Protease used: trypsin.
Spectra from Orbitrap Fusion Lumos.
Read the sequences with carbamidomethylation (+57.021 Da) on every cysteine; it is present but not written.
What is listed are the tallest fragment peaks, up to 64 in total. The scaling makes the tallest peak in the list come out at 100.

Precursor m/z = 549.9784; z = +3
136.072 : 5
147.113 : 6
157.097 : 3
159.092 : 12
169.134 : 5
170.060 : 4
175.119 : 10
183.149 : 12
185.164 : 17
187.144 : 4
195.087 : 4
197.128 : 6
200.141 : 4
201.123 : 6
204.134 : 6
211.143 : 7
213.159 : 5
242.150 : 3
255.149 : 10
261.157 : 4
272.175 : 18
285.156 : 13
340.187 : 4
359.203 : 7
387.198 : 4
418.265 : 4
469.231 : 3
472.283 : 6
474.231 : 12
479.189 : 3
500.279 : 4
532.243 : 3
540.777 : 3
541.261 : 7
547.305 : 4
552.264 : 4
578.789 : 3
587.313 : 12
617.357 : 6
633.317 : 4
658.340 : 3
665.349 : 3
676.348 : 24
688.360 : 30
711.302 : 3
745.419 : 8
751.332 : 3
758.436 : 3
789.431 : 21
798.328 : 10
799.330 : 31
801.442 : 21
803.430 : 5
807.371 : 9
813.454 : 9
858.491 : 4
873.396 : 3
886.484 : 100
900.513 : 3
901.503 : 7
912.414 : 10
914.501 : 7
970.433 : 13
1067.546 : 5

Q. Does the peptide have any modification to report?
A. The answer is no.

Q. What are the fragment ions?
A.
- y1, 175.119
- b2, 195.087
- y5-H2O^2, 285.156
- y3, 387.198
- y4, 474.231
- y5, 587.313
- y6, 688.360
- y7, 801.442
- y8, 900.513

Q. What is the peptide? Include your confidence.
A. GHNKPITVLTLSPDR
ID confidence: 0.99

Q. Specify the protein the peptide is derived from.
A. Actin-interacting protein 1 (g.37896, A0A1B6EZP9, Cuerna arida), residues 317 to 331.